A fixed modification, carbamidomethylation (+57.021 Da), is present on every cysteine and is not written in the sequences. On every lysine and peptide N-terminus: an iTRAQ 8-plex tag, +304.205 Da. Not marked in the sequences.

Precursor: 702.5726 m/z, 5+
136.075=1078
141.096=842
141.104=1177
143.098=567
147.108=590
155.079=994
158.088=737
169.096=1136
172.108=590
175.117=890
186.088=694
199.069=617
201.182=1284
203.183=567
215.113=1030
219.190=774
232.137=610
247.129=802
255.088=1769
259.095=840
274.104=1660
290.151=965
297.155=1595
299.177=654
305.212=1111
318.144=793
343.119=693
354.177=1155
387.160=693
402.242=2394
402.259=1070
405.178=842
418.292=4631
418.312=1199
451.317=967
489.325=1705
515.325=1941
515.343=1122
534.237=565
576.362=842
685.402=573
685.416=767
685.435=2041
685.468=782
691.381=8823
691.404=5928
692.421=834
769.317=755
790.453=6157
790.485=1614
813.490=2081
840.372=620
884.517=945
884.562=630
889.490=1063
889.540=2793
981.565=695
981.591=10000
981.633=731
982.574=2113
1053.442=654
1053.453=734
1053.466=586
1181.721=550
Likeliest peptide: LASDVVPGYSFGCVNAISGESIPAQGLLGLGR
Confidence: 90%
Modified residues: only the fixed ones | Elemental formula: C148[13C]7H250N41[15N]O48S | Calculated monoisotopic mass: 3507.8339 Da | Intensity explained: 58% | Organism: Arachis hypogaea | Stretches of unproven order: P7-E20, S21-I22, G26-L27, G29-L30
Ion assignments:
mz,ion
175.117,y1
232.137,y2
402.242,y4
515.325,y5
685.435,y7
813.490,y8
884.517,y9
981.591,y10
1181.721,y12
418.292,b1
489.325,b2
576.362,b3
691.381,b4
790.453,b5
889.540,b6
158.088,y1-NH3
215.113,y2-NH3
155.079,internal PG
169.096,internal PA
297.155,internal PAQ
318.144,internal PGY
354.177,internal PAQG
136.075,immonium Y
305.212,tag ion

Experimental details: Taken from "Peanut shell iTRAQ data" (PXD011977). The sample derives from Arachis hypogaea. Experimental condition: run type: fraction series; material: shell; extract: high-pH reversed-phase peptide fraction; itraq channels: mixed treatment conditions. Protease used: trypsin. Instrument for these spectra: TripleTOF 5600.